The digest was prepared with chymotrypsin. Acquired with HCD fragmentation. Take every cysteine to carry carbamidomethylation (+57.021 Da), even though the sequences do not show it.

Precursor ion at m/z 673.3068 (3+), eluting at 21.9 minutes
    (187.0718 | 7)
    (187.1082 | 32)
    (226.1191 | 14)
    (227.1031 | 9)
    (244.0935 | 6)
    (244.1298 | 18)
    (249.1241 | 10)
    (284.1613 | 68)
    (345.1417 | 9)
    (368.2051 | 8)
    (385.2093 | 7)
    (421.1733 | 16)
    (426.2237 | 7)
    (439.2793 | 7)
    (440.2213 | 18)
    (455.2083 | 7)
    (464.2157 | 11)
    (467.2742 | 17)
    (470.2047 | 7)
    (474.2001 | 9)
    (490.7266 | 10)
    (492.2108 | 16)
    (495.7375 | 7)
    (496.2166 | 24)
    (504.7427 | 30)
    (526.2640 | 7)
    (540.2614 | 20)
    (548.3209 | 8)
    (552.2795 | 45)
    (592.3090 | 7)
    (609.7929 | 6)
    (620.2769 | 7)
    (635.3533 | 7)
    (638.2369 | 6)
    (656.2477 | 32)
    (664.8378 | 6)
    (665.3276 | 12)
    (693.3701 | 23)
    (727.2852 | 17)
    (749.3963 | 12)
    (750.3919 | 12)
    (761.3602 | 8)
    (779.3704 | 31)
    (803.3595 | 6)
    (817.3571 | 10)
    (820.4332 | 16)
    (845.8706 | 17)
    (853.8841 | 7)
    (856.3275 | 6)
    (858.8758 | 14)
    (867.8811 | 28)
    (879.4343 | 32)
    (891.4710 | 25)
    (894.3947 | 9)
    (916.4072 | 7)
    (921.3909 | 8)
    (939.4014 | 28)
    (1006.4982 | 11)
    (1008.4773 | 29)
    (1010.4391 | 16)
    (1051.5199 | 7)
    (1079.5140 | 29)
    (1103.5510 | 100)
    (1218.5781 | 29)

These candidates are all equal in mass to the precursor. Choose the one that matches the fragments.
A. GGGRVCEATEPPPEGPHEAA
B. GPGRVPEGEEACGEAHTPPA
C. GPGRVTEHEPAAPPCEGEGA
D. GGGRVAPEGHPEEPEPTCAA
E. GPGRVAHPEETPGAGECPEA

B: GPGRVPEGEEACGEAHTPPA.

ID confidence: confident, 99%
Assigned peaks:
284.1613	y3
187.1082	y2
879.4343	b9
779.3704	y8
504.7427	b10++
1079.5140	b11
1008.4773	b10
867.8811	b17++
939.4014	y9
693.3701	b7
540.2614	b11++
440.2213	b9++
467.2742	b5
1010.4391	y10
858.8758	b17-H2O++
750.3919	b8
817.3571	b16++
227.1031	int PE
921.3909	y9-H2O
761.3602	y8-H2O
368.2051	b4
916.4072	b18++
187.0718	int EG
1051.5199	a11
439.2793	a5
620.2769	b12++
470.2047	y9++
385.2093	y4
495.7375	b10-H2O++